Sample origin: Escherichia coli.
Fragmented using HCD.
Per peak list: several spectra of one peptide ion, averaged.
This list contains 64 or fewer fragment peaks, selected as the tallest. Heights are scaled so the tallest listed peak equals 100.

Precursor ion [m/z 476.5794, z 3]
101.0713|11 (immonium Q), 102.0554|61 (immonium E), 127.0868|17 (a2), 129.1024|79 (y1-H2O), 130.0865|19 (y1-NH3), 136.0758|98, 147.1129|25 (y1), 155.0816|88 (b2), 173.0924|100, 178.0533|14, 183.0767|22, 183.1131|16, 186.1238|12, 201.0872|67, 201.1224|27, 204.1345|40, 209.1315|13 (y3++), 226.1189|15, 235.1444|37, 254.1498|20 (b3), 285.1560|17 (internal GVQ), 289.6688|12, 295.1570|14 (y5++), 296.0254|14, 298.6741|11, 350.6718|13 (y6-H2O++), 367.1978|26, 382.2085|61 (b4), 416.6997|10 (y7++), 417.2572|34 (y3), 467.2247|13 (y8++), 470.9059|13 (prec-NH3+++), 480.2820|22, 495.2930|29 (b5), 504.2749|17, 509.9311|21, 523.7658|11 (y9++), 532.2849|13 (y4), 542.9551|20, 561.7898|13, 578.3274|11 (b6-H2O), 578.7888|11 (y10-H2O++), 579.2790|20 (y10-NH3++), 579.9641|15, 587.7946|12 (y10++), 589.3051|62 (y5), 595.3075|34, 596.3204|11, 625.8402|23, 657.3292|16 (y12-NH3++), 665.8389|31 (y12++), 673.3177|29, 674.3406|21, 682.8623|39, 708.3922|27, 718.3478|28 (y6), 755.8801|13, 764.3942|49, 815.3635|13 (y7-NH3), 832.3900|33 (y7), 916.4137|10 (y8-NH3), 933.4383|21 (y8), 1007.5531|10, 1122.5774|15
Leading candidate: PGVQLTNEGDNRK
Reliability: 99%
Mods: none
Molecular formula: C58H98N20O22
Cleavages seen: 11 of 12
Stretches of unproven order: N11-R12